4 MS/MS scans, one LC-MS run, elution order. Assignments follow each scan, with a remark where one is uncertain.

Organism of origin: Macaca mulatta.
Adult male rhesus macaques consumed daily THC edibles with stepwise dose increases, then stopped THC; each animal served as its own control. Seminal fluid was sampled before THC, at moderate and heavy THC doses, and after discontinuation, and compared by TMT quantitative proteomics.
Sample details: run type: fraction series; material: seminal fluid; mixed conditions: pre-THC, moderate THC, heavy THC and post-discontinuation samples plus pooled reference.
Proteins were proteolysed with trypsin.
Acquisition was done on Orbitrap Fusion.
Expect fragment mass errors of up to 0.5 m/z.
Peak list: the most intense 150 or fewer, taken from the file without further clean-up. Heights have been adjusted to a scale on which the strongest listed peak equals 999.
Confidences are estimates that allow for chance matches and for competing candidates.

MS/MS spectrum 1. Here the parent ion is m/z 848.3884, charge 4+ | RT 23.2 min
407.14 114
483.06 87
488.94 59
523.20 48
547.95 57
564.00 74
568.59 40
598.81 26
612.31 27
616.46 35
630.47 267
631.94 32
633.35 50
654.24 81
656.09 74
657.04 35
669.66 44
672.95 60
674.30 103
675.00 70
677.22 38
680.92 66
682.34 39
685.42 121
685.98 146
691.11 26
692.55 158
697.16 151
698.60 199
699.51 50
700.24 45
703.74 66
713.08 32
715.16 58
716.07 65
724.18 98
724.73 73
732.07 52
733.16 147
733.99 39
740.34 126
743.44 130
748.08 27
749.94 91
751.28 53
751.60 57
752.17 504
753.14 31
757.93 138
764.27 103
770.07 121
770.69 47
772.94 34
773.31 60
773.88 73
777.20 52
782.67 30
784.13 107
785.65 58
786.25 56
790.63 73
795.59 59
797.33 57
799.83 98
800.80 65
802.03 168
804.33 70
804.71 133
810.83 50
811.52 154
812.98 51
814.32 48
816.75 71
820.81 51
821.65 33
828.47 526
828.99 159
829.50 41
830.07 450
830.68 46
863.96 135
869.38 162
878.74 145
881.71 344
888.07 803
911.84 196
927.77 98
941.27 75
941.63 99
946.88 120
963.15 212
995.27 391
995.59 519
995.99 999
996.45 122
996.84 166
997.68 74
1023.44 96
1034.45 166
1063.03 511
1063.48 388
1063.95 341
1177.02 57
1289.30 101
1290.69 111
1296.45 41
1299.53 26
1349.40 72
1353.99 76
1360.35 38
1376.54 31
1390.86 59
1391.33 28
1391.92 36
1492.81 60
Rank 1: (tmtpro)-GNPEPPVSGEMDDNSLSPEAC(cam)YEC(cam)K(tmtpro) (confidence 20%) / (tmtpro)-PDSC(cam)ATTDC(cam)SPC(cam)LRMVSNRTFSAC(cam)HR (confidence 20%)
The fragments do not clearly separate these candidates.
Precursor neutral mass: 3389.524 Da
Annotated peaks (first sequence):
b7 995.59
y5 1063.48
y12++ 881.71
b12++ 757.93
y3 740.34
b4-NH3 685.42
a4 674.30

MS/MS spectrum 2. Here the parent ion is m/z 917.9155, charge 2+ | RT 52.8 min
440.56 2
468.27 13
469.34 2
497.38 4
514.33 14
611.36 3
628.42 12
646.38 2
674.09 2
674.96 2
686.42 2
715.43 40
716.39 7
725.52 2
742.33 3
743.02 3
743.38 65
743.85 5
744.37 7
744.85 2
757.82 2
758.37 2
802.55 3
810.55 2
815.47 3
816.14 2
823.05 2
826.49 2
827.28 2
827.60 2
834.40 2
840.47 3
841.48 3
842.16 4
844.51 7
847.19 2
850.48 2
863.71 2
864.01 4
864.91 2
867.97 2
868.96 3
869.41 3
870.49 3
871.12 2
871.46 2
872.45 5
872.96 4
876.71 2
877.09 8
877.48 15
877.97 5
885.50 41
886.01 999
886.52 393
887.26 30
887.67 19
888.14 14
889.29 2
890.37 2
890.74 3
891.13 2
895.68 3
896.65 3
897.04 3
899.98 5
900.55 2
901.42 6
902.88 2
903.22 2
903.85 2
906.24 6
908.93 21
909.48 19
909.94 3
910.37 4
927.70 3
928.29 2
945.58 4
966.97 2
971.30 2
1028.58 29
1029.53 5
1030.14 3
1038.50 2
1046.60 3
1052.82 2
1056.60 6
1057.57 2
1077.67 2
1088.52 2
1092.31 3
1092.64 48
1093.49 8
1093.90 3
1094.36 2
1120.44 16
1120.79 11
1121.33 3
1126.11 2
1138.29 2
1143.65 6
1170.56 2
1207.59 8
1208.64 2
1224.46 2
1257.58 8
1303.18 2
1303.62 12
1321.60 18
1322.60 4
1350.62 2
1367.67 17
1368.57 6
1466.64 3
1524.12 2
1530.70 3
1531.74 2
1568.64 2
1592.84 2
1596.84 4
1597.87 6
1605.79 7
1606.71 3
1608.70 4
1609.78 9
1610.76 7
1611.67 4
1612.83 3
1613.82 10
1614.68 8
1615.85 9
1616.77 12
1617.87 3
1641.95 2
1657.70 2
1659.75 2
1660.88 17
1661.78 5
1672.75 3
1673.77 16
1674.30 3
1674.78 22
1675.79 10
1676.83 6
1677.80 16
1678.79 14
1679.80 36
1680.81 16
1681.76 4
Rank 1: (tmtpro)-YC(cam)DM(ox)TESNPLER (confidence 90%)
Error: -1.8 ppm | From protein: Cysteine-rich secretory protein 1 (CRISP1, Q9XSD3) | Precursor neutral mass: 1833.816 Da
Annotated peaks:
b3 743.38
y9 1092.64
precursor-H2O++ 908.93
y9 M+1 1093.49

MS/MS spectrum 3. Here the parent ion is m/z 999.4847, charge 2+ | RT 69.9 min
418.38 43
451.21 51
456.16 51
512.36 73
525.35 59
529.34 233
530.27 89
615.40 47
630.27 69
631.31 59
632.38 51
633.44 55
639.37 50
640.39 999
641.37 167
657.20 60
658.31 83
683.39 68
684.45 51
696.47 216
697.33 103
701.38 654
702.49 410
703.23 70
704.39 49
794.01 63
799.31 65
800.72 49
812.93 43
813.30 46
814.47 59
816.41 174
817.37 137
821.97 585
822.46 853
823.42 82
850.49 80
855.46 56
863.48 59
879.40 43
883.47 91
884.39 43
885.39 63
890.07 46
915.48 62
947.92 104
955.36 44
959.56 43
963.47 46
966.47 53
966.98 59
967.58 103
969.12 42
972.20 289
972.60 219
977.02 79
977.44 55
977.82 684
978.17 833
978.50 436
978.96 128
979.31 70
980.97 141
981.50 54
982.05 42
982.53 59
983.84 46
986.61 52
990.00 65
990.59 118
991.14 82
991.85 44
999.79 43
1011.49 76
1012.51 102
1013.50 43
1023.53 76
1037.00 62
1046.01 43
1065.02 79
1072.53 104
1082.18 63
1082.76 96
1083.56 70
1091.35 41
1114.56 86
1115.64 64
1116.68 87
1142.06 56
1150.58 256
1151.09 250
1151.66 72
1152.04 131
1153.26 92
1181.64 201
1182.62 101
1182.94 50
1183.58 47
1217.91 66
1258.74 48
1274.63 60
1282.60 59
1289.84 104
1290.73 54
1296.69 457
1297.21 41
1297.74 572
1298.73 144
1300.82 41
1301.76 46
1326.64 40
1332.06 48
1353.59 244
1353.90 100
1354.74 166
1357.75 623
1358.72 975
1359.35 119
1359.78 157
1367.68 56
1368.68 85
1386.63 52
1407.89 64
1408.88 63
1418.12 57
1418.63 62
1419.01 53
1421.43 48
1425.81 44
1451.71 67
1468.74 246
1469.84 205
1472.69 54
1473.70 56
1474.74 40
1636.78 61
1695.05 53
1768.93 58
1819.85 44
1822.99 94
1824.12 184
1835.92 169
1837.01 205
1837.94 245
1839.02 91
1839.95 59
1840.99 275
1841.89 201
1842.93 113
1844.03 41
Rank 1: no peptide assigned
Precursor neutral mass: 1996.955 Da

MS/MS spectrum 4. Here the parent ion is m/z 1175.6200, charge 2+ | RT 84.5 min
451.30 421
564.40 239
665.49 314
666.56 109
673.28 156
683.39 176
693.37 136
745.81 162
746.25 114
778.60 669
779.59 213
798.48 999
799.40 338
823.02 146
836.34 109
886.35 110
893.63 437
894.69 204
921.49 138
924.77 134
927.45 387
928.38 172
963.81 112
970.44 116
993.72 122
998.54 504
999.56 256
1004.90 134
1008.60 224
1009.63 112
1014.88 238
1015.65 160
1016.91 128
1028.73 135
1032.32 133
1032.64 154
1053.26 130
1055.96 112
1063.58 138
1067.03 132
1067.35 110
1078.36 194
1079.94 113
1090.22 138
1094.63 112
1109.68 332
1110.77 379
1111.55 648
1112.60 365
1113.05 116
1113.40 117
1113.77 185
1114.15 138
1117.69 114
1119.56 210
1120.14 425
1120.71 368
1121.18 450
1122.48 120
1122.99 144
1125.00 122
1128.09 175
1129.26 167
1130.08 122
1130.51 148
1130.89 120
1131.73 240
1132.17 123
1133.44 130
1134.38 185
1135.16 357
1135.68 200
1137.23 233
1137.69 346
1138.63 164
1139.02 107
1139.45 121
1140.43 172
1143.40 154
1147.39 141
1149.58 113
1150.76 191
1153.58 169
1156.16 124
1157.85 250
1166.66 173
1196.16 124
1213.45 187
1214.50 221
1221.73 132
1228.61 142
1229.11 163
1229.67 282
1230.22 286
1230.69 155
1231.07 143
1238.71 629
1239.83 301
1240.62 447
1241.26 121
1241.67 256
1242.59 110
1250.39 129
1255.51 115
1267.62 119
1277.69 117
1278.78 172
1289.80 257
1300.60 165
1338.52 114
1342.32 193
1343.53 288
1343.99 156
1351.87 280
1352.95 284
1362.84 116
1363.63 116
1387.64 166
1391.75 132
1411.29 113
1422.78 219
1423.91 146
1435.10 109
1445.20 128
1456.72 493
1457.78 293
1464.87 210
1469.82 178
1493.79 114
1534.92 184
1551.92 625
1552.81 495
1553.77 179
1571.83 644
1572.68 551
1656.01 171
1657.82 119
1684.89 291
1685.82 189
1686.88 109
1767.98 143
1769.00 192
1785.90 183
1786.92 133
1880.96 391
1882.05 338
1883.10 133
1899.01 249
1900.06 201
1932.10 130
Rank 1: (tmtpro)-NYTDEAIETDDLTIK(tmtpro) isolated at M+1 (confidence 90%)
Precursor neutral mass: 2349.225 Da (M+1 peak)
Annotated peaks:
b4 798.48
y4 778.60
b7 1111.55
b11 1571.83
y8 1238.71
y11 1551.92
b11 M+1 1572.68
b6 998.54
y11 M+1 1552.81
b10 1456.72
b8 1240.62
y5 893.63
y1 451.30
b14-H2O 1880.96
b5 927.45
b7 M+1 1112.60
b4 M+1 799.40
b14-H2O M+1 1882.05
y7 1109.68
y3 665.49
y8 M+1 1239.83
b10 M+1 1457.78
b12 1684.89
y9 M+1 1352.95
y9 1351.87
b6 M+1 999.56
b14 1899.01
b2-H2O or y2 564.40
y6 1008.60
y10 1422.78
y4 M+1 779.59
y5 M+1 894.69
b14 M+1 1900.06
b12 M+1 1685.82
b13 1785.90
b3 683.39
b5 M+1 928.38
y10 M+1 1423.91
y13 1767.98
b13 M+1 1786.92
y8-NH3 1221.73
y6 M+1 1009.63
y3 M+1 666.56